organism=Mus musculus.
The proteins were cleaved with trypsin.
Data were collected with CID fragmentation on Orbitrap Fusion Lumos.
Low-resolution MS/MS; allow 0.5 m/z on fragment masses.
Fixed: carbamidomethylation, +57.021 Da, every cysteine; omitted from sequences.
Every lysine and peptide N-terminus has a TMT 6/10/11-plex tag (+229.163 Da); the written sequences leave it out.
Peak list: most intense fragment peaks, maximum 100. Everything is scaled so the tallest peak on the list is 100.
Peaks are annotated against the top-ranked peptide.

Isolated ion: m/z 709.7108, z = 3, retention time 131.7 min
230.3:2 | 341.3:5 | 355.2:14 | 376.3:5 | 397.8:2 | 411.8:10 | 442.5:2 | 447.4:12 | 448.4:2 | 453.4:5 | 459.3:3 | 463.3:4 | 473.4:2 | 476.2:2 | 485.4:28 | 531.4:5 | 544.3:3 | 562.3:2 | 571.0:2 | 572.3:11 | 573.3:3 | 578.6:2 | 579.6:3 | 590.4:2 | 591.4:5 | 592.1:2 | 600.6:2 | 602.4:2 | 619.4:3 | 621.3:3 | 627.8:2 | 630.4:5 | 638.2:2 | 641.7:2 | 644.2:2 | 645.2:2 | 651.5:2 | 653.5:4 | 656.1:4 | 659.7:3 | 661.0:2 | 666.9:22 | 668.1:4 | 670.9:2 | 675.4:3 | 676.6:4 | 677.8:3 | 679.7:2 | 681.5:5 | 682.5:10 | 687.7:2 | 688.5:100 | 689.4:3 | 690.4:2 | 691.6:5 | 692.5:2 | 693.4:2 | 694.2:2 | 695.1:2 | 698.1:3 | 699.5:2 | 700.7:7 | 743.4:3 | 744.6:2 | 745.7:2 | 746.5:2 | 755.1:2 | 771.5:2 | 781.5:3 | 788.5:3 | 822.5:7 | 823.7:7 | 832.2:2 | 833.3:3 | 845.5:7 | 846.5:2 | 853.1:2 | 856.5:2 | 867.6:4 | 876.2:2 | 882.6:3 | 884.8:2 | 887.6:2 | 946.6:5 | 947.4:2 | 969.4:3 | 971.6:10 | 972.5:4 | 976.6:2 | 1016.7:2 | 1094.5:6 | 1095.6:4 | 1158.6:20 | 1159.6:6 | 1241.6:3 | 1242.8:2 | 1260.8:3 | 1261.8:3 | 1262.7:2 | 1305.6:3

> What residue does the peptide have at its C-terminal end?
R (arginine).

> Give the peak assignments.
341.3 y3-H2O; 355.2 b4^2; 411.8 b5^2; 459.3 b2; 485.4 b6^2; 531.4 y9^2; 572.3 b3; 573.3 b3 M+1; 591.4 b8^2; 619.4 y5; 653.5 y11^2; 755.1 b11^2; 822.5 b5; 845.5 y7; 846.5 y7 M+1; 946.6 y8; 947.4 y8 M+1; 1158.6 y10; 1159.6 y10 M+1; 1305.6 y11

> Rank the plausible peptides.
  TQIHIM(ox)PDTPEIM(ox)LAR | very high, 99%

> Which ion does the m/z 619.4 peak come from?
Identity of m/z 619.4: y5 - the last 5 residues (IMLAR), charge 1+.

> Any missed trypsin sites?
None.